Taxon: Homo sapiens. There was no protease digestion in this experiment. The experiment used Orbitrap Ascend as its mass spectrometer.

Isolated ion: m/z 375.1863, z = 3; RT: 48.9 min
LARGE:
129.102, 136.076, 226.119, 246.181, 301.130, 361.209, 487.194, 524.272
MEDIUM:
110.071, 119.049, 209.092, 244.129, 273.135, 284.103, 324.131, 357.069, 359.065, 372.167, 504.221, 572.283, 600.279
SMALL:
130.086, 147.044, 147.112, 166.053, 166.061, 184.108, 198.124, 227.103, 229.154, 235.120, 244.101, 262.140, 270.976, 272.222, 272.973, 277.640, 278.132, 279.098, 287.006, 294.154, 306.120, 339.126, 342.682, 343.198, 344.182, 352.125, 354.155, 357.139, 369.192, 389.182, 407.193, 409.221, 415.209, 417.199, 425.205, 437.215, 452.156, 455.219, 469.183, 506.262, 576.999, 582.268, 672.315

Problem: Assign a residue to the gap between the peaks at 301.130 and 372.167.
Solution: Gap 71.037: alanine (A), residue mass 71.037.

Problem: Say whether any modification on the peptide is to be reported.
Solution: Nope.

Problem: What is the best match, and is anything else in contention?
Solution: YHADIYDKV
Certainty: 99%

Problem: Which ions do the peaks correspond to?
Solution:
246.18 → y2
361.21 → y3
524.27 → y4
301.13 → b2
372.17 → b3
487.19 → b4
244.10 → b4^2
600.28 → b5
229.15 → y2-NH3
343.20 → y3-H2O
344.18 → y3-NH3
506.26 → y4-H2O
354.16 → b3-H2O
469.18 → b4-H2O
582.27 → b5-H2O
273.14 → a2
572.28 → a5
244.13 → DK internal
279.10 → YD internal
324.13 → HAD internal
407.19 → YDK internal
437.22 → HADI internal
110.07 → Imm-H
136.08 → Imm-Y